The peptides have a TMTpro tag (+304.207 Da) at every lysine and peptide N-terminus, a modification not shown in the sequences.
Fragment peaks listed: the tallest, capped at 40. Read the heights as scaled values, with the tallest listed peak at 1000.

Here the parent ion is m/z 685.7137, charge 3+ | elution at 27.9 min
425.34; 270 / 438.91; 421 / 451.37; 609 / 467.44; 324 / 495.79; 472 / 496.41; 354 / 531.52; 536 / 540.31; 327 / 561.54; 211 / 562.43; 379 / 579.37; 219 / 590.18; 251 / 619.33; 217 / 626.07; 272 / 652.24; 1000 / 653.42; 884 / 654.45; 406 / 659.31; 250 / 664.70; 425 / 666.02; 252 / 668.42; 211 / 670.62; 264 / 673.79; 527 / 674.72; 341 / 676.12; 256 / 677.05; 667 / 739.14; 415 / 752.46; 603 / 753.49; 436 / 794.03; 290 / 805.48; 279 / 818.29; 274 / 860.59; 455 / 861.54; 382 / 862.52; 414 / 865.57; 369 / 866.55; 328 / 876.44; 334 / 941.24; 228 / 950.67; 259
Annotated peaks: 652.24 -> b11²⁺ | 653.42 -> y5 | 752.46 -> y6 | 531.52 -> b9²⁺ or y15³⁺ | 495.79 -> b8²⁺ | 654.45 -> y5 isotope | 562.43 -> b3 | 865.57 -> y7 | 876.44 -> b6 | 540.31 -> y4 | 805.48 -> b5 | 425.34 -> y3 | 590.18 -> y11²⁺ | 659.31 -> b4-H2O | 561.54 -> y10²⁺
Peptide candidates:
1. SAVDQAGGAQIVIDHLR as its M+1 isotope (prob. 0.55)
2. SAVDQAGGAQ[Deamidated]IVIDHLR (prob. 0.30)
3. another sequence or form (prob. 0.15)
A deamidated peptide is hard to tell from a heavier isotope of the unmodified one.
Protein match: Rap1 GTPase-GDP dissociation stimulator 1 (RAP1GDS1, P52306) | Organism: Homo sapiens

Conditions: The sample was prepared from Homo sapiens. Conditions of this sample: strain: HEK293T; material: cultured cells; extract: AHA-labelled newly synthesized proteins, streptavidin enrichment. The peptides result from digestion with trypsin. Which instrument and fragmentation? Orbitrap Fusion Lumos and CID. Fragments were measured at unit resolution, so match them within 0.5 m/z.